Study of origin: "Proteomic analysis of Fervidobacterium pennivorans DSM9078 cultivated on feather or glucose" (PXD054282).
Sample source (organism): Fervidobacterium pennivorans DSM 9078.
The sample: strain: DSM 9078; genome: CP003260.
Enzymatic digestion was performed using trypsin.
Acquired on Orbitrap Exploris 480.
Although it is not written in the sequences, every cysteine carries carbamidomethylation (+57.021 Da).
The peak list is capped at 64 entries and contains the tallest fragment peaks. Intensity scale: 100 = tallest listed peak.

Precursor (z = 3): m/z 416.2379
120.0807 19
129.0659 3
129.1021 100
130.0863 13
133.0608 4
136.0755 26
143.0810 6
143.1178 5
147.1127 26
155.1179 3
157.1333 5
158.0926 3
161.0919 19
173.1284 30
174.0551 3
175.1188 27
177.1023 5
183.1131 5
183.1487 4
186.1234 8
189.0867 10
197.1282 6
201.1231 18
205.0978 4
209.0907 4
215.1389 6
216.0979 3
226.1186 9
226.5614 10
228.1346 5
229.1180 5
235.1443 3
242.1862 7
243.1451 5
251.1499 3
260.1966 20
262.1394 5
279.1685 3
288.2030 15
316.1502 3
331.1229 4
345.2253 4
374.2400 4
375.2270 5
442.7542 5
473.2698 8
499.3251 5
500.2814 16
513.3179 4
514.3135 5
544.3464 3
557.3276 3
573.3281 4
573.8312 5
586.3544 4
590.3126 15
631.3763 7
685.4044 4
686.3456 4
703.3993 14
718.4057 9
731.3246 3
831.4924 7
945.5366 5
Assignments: y1 +K 147.1127, y2 +L 260.1966, y3 +D 375.2270, y5 +SQ 590.3126, y6 +L 703.3993, y7 +K 831.4924, y8 +N 945.5366, y8(2+) 473.2698, y10(2+) +SL 573.3281, b2 +TS 189.0867, y1-H2O 129.1021, y1-NH3 130.0863, y2-H2O 242.1862, a2 161.0919, int SQD 331.1229, y10(2+) iso1 573.8312
Proposed peptides:
  TSLNKLSQDLK (confidence 99%)
Calculated mass: 1245.6929 Da
Precursor mass error: -0.8 ppm
Share of listed intensity explained: 43%
Bond coverage: 9 of 10
Organism: Fervidobacterium pennivorans
Stretches of unproven order: S7-Q8